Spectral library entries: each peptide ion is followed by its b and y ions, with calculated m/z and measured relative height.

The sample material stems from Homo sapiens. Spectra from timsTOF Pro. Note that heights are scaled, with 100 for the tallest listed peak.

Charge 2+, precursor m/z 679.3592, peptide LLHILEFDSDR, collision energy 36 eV
mz:364.234 ab:100 (b3), mz:377.178 ab:95 (y3), mz:477.318 ab:38 (b4),
mz:590.402 ab:66 (b5), mz:639.273 ab:95 (y5), mz:719.445 ab:42 (b6),
mz:768.316 ab:62 (y6), mz:881.400 ab:77 (y7), mz:981.540 ab:61 (b8),
mz:994.484 ab:52 (y8), mz:1131.543 ab:28 (y9), mz:1244.627 ab:59 (y10)

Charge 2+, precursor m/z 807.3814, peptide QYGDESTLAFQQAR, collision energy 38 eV
mz:502.273 ab:67 (y4), mz:649.342 ab:30 (y5), mz:720.379 ab:34 (y6),
mz:781.300 ab:26 (b7), mz:833.463 ab:37 (y7), mz:934.510 ab:52 (y8),
mz:1021.543 ab:46 (y9), mz:1150.585 ab:36 (y10), mz:1322.634 ab:100 (y12)

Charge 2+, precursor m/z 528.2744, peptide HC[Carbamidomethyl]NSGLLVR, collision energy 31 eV
mz:298.097 ab:43 (b2), mz:387.271 ab:51 (y3), mz:557.377 ab:37 (y5),
mz:644.409 ab:39 (y6), mz:669.277 ab:99 (b6), mz:758.452 ab:78 (y7),
mz:918.483 ab:100 (y8)

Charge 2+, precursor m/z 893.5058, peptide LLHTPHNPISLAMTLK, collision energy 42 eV
mz:361.245 ab:94 (y3), mz:364.234 ab:42 (b3), mz:465.282 ab:52 (b4),
mz:492.285 ab:37 (y4), mz:676.406 ab:100 (y6), mz:699.394 ab:31 (b6),
mz:813.437 ab:31 (b7), mz:973.575 ab:39 (y9), mz:1110.605 ab:51 (b10),
mz:1224.677 ab:26 (y11), mz:1321.730 ab:35 (y12)

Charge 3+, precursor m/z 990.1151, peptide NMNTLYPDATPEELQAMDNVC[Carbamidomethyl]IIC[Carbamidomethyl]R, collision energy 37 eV
mz:561.318 ab:88 (y4), mz:574.265 ab:85 (b5), mz:721.348 ab:51 (y5),
mz:737.329 ab:69 (b6), mz:820.417 ab:70 (y6), mz:924.426 ab:100 (y15²⁺),
mz:934.460 ab:73 (y7), mz:1049.487 ab:30 (y8), mz:1121.493 ab:53 (b10),
mz:1198.040 ab:77 (y20²⁺), mz:1251.564 ab:42 (y10), mz:1254.582 ab:90 (y21²⁺),
mz:1347.589 ab:62 (b12)

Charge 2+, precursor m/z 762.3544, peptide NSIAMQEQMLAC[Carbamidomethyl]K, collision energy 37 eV
mz:307.143 ab:100 (y2), mz:315.166 ab:97 (b3), mz:378.181 ab:77 (y3),
mz:386.203 ab:64 (b4), mz:750.364 ab:81 (y6), mz:879.406 ab:56 (y7),
mz:1007.465 ab:66 (y8), mz:1138.505 ab:93 (y9), mz:1146.528 ab:77 (b10),
mz:1209.542 ab:55 (y10)

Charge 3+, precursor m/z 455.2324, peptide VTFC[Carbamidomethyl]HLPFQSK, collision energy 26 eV
mz:362.203 ab:58 (y3), mz:428.737 ab:93 (y7²⁺), mz:508.753 ab:100 (y8²⁺),
mz:509.272 ab:55 (y4), mz:606.325 ab:86 (y5), mz:632.811 ab:67 (y10²⁺),
mz:645.281 ab:42 (b5), mz:719.409 ab:47 (y6), mz:856.468 ab:18 (y7),
mz:1016.498 ab:52 (y8)

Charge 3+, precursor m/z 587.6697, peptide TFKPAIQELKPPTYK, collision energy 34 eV
mz:310.176 ab:41 (y2), mz:411.224 ab:50 (y3), mz:508.277 ab:31 (y4),
mz:605.329 ab:100 (y5), mz:658.392 ab:21 (b6), mz:692.895 ab:64 (y12²⁺),
mz:733.424 ab:63 (y6), mz:756.943 ab:42 (y13²⁺), mz:846.508 ab:17 (y7),
mz:915.493 ab:21 (b8), mz:975.551 ab:35 (y8), mz:1103.609 ab:37 (y9),
mz:1156.672 ab:27 (b10)